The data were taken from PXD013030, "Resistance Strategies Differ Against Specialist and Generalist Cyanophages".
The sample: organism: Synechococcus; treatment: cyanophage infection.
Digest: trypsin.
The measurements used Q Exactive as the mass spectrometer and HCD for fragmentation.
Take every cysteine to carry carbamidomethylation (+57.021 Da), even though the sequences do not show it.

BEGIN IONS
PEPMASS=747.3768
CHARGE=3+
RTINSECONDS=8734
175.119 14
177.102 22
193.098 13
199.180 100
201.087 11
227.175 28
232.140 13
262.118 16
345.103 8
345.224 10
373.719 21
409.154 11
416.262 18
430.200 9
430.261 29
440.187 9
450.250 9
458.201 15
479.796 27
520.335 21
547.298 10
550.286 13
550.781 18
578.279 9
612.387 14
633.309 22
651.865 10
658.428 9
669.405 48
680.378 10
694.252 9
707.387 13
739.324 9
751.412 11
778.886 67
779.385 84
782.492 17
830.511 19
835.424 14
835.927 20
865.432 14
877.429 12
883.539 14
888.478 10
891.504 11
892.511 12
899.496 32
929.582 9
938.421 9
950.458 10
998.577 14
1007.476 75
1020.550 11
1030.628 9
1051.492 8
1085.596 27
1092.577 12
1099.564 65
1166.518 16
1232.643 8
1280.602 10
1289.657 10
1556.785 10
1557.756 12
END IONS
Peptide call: LIGGN(+0.98)DLPCTVPNHASALYAR
Estimated confidence: very likely
PTMs: deamidation on N5; Explained intensity: 42%; Cleavages seen: 9 of 20; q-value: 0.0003; Measured neutral mass: 2239.109 Da
Annotation: 175.119 y(1) | 199.180 a(2) | 227.175 b(2) | 345.103 int(GGN(+0.98)D) | 550.286 y(10)++ | 680.378 y(6) | 751.412 y(7) | 778.886 y(14)++ | 779.385 y(14)++ 13C | 835.424 y(15)++ | 835.927 y(15)++ 13C | 888.478 y(8) | 950.458 y(17)++ | 1007.476 y(19)++ | 1099.564 y(10)